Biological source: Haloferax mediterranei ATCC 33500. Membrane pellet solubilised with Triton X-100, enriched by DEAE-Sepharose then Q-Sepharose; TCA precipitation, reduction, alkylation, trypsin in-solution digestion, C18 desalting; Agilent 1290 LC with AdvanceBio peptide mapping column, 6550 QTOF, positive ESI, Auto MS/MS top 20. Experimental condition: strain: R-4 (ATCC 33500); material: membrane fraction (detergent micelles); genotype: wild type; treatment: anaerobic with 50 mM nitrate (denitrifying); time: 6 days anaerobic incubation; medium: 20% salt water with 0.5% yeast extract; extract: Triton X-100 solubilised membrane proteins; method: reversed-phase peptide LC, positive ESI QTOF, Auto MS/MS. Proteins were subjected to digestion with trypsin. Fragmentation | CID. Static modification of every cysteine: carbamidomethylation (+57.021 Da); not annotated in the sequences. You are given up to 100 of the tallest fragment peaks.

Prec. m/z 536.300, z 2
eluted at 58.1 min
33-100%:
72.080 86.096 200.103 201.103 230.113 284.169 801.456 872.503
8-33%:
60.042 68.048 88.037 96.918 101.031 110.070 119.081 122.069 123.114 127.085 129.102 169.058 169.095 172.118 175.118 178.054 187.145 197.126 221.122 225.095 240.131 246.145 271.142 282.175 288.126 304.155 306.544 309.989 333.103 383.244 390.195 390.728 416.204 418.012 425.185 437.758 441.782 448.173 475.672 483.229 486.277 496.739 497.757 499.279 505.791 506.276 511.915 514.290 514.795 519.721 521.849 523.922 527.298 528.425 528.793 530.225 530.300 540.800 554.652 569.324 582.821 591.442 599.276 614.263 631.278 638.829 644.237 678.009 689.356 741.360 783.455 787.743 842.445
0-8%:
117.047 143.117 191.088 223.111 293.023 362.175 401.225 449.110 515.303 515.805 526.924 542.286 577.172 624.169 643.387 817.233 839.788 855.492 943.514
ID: [Carbamyl]-GVAGTIFVHK, 80%
Measured neutral mass: 1070.585 Da
Peak labels:
72.08	imm. V
86.10	imm. L/I
110.07	imm. H
129.10	y1-H2O
200.10	b2
230.11	internal-AGT
271.14	b3
284.17	y2
383.24	y3
401.23	y7^2+
486.28	y9^2+
527.30	precursor-H2O^2+
530.30	y4
542.29	b6
643.39	y5
689.36	b7
783.46	y7-H2O
801.46	y7
872.50	y8